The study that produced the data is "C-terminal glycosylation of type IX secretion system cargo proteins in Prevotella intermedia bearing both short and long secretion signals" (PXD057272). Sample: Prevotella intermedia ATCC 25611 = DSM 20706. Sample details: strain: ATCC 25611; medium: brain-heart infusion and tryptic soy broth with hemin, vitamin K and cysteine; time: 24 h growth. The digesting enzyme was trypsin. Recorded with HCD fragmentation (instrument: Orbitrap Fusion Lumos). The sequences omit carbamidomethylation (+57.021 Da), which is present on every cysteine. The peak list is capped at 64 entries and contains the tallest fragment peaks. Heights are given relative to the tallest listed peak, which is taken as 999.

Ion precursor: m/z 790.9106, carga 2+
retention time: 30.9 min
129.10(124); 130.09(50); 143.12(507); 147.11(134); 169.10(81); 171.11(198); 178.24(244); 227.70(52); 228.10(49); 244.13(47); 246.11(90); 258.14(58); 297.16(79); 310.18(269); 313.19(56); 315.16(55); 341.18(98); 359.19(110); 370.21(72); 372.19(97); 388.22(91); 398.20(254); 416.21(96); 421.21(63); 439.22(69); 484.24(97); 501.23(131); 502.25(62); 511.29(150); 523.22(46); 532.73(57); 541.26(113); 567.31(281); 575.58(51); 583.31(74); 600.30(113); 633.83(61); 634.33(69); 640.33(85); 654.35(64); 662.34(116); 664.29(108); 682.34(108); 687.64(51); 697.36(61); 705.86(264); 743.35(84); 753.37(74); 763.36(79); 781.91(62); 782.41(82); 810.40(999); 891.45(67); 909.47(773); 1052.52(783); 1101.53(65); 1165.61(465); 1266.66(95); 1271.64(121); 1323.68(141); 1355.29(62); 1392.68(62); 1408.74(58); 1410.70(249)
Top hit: GISGTLE(me)VGADKEYK 0.90
Mods: methylation on E7; Formula: C69H113N17O25; Mass error: -1.7 ppm; Explained intensity: 79%; Bonds covered: 13 of 14; Measured neutral mass: 1579.807 Da
Fragment assignments:
129.10(124) y1-H2O; 130.09(50) y1-NH3; 143.12(507) a2; 147.11(134) y1; 169.10(81) ?; 171.11(198) b2; 178.24(244) ?; 227.70(52) ?; 228.10(49) internal SGT-H2O; 244.13(47) internal DK; 246.11(90) internal SGT; 258.14(58) b3; 297.16(79) b4-H2O; 310.18(269) y2; 313.19(56) ?; 315.16(55) b4; 341.18(98) ?; 359.19(110) internal ISGT; 370.21(72) ?; 372.19(97) internal GADK; 388.22(91) a5; 398.20(254) b5-H2O; 416.21(96) b5; 421.21(63) y3-H2O; 439.22(69) y3; 484.24(97) ?; 501.23(131) ?; 502.25(62) ?; 511.29(150) b6-H2O; 523.22(46) ?; 532.73(57) ?; 541.26(113) ?; 567.31(281) y4; 575.58(51) ?; 583.31(74) y10++; 600.30(113) ?; 633.83(61) y11++; 634.33(69) y11++ M+1; 640.33(85) ?; 654.35(64) b7-H2O; 662.34(116) y12++; 664.29(108) ?; 682.34(108) y5; 687.64(51) ?; 697.36(61) ?; 705.86(264) y13++; 743.35(84) ?; 753.37(74) y6; 763.36(79) ?; 781.91(62) p-H2O++; 782.41(82) p-H2O++ M+1; 810.40(999) y7; 891.45(67) y8-H2O; 909.47(773) y8; 1052.52(783) y9; 1101.53(65) ?; 1165.61(465) y10; 1266.66(95) y11; 1271.64(121) b13; 1323.68(141) y12; 1355.29(62) ?; 1392.68(62) ?; 1408.74(58) ?; 1410.70(249) y13